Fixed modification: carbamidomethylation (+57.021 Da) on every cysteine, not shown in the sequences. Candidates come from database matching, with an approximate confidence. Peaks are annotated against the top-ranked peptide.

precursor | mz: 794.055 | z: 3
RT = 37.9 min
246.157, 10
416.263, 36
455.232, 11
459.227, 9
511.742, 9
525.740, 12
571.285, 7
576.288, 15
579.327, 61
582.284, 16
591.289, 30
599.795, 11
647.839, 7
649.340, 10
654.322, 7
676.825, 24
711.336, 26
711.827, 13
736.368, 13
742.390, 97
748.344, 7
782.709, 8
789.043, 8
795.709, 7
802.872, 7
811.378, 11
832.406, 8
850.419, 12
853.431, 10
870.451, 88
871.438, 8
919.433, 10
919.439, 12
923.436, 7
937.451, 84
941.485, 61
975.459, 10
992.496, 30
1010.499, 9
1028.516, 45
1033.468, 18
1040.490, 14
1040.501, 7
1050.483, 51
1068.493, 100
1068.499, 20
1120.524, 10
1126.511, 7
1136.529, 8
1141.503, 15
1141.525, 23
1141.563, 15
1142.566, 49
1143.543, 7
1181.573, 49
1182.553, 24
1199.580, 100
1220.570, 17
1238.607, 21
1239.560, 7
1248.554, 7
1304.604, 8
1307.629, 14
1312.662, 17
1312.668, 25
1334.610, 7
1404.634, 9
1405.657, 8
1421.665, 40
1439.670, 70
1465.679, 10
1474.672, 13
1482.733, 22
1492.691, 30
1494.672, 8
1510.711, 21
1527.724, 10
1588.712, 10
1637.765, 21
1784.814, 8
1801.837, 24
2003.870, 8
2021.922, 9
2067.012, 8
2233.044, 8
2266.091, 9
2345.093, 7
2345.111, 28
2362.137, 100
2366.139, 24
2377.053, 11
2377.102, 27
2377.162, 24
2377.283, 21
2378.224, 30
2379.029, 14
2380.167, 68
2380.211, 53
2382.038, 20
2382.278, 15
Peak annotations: 246.16 -> y2; 416.26 -> y4; 525.74 -> b10-H2O++; 579.33 -> y5; 582.28 -> b11-H2O++; 591.29 -> b11++; 647.84 -> y12-H2O++; 649.34 -> b6; 676.83 -> b13++; 711.34 -> b14-H2O++; 711.83 -> b14-NH3++; 736.37 -> b7; 742.39 -> y6; 811.38 -> b16-NH3++; 832.41 -> b8-H2O; 850.42 -> b8; 853.43 -> y7-NH3; 870.45 -> y7; 919.44 -> b9-H2O; 937.45 -> b9; 941.49 -> y8; 1010.50 -> y9-H2O; 1028.52 -> y9; 1040.50 -> a10; 1050.48 -> b10-H2O; 1068.49 -> b10; 1068.50 -> y20-NH3++; 1142.57 -> y10; 1181.57 -> b11; 1182.55 -> y11-NH3; 1199.58 -> y11; 1238.61 -> b12; 1312.66 -> y12; 1421.67 -> b14-H2O; 1439.67 -> b14; 1492.69 -> b15-H2O; 1510.71 -> b15; 1784.81 -> b17-NH3; 1801.84 -> b17; 2021.92 -> b19; 2380.17 -> parent
Peptide: INHGNLSNSMIGNSAQYYGIAR
ID confidence: 0.99
Chemical formula: C101H158N32O33S
Calculated mass: 2379.1390 Da
Share of listed intensity explained: 61%
Backbone bonds with an ion: 15 of 21
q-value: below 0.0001
Precursor neutral mass: 2379.143 Da

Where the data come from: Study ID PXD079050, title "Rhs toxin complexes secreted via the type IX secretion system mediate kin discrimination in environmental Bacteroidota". organism=Chryseobacterium nematophagum. Conditions of this sample: material: culture supernatant (secreted proteins); time: overnight culture; extract: TCA precipitation. The peptides come from proteins digested with trypsin. These spectra were measured on timsTOF HT.